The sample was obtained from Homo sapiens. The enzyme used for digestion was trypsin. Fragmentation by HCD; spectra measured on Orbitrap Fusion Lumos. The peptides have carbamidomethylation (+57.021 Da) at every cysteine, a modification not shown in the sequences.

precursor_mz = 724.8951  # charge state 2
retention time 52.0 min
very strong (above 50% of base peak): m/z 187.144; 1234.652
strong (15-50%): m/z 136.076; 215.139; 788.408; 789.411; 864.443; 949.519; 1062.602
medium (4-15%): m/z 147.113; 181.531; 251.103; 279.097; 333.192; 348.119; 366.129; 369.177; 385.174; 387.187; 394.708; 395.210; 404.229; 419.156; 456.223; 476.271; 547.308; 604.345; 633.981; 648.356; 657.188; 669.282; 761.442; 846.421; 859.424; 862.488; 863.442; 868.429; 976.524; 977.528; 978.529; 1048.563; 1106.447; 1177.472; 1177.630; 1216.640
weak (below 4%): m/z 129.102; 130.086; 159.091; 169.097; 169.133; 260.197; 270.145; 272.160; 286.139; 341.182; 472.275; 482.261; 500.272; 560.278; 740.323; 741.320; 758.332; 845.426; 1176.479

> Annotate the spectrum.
{"147.113": "y1 +K", "260.197": "y2 +I", "476.271": "y4 +SE", "547.308": "y5 +A", "648.356": "y6 +T", "761.442": "y7 +L", "862.488": "y8 +T", "949.519": "y9 +S", "1062.602": "y10 +L", "1177.630": "y11 +D", "1234.652": "y12 +G", "215.139": "b2 +TI", "272.160": "b3 +G", "387.187": "b4 +D", "500.272": "b5 +L", "129.102": "y1-H2O", "130.086": "y1-NH3", "1216.640": "y12-H2O", "369.177": "b4-H2O", "482.261": "b5-H2O", "187.144": "a2", "472.275": "a5", "286.139": "internal-IGD"}

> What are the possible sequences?
  TIGDLSTLTASEIK - near certain